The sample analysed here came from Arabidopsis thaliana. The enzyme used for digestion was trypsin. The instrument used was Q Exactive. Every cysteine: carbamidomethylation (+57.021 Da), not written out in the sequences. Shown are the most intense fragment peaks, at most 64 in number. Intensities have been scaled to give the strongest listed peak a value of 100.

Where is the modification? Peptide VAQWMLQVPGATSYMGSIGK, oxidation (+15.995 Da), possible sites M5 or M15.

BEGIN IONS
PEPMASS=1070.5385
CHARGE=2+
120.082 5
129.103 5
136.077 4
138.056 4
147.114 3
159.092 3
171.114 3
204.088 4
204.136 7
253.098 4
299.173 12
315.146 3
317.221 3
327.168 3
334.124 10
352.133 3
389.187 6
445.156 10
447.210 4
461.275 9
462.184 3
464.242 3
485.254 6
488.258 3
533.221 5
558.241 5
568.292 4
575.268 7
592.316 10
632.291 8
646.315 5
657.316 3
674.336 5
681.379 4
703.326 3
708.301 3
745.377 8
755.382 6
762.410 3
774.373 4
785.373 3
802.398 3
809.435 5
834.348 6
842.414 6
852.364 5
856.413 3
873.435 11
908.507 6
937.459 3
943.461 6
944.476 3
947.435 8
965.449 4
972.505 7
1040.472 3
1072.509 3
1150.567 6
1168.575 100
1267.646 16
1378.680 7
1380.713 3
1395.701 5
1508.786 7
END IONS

The modified site is M5, giving VAQWM[+15.9949]LQVPGATSYMGSIGK. The assignment to M5 agrees with b7 at 873.435, y12 at 1168.575 and y13 at 1267.646, while the assignment to M15 does not.

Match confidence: firm, 99%
Annotation:
147.114: y1
204.136: y2
317.221: y3
461.275: y5
592.316: y6
755.382: y7
842.414: y8
943.461: y9
1168.575: y12
1267.646: y13
1395.701: y14
1508.786: y15
171.114: b2
299.173: b3
485.254: b4
632.291: b5
745.377: b6
873.435: b7
972.505: b8
129.103: y1-H2O
1150.567: y12-H2O
1378.680: y14-NH3
568.292: b5-CH4SO
681.379: b6-CH4SO
809.435: b7-CH4SO
856.413: b7-NH3
908.507: b8-CH4SO
315.146: QW internal
327.168: PGAT internal
334.124: WM[+15.9949] internal
352.133: YMG internal
389.187: M[+15.9949]LQ internal
447.210: WM[+15.9949]L internal
462.184: QWM[+15.9949] internal
488.258: M[+15.9949]LQV internal
533.221: AQWM[+15.9949] internal
575.268: QWM[+15.9949]L internal
136.077: imm Y
159.092: imm W